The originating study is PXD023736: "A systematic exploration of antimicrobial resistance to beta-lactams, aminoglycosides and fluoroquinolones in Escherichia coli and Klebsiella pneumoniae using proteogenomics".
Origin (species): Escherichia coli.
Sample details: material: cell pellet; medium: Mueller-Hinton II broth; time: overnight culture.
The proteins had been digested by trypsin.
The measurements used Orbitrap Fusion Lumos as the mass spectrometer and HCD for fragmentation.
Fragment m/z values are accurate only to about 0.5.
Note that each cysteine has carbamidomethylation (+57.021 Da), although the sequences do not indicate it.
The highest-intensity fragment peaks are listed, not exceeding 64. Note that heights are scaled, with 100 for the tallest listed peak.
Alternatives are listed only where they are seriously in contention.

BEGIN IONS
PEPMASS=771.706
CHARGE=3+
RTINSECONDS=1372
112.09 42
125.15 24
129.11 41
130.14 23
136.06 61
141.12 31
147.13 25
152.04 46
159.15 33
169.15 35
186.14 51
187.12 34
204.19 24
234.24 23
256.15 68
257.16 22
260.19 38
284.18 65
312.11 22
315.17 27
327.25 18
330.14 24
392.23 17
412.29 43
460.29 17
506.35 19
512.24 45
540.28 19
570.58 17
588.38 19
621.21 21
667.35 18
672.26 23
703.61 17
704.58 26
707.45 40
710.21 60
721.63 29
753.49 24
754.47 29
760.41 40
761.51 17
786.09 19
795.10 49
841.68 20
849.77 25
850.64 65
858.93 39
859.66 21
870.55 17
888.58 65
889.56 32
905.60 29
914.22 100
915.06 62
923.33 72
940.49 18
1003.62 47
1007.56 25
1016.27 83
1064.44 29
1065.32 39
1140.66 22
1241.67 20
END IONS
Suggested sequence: ANPWQQFAETHN(+0.98)KGDRVEGK (0.95)
Monoisotopic mass: 2312.0934 Da
Matched intensity: 41%
Backbone bonds with an ion: 15 of 19
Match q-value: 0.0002
Protein: Small ribosomal subunit protein bS1 (rpsA, P0AG69)
Location: 351-370
Species: Escherichia coli
Peak identities: y1-H2O (129.11), y1 (147.13), W immonium (159.15), b2 (186.14), y2 (204.19), y3-H2O (315.17), y5 (588.38), y11++ (621.21), y6 (703.61), y18+++ (710.21), y13++ (721.63), y7 (760.41), y7 isotope (761.51), y14-H2O++ (786.09), y14++ (795.10), y15++ (858.93), y8-H2O (870.55), y8 (888.58), y8 isotope (889.56), y16++ (923.33), y9 (1003.62), y17++ (1016.27), y18++ (1064.44), y10 (1140.66), y11 (1241.67)